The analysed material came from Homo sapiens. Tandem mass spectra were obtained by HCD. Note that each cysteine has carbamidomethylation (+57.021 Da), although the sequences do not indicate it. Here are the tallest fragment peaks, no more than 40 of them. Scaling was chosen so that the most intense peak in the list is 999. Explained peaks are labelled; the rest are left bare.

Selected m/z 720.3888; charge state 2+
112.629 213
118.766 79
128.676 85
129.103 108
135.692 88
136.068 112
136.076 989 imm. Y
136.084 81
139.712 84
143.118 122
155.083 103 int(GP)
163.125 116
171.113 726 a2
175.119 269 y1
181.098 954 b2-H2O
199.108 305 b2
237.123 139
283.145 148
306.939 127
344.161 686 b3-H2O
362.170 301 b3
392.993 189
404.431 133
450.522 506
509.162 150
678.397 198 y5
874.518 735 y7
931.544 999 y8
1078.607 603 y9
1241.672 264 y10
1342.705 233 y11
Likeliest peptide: PTYFGPVLNYLR (confidence 99%)
Calculated monoisotopic mass: 1438.7609 Da; Precursor mass error: +1.5 ppm; Bond coverage: 7 of 11; From protein: BTB/POZ domain-containing protein KCTD5 (KCTD5, Q9NXV2); Location: 96-107; Neutral mass: 1438.763 Da; Order not fixed by the main ion series: P6-V7, L8-L11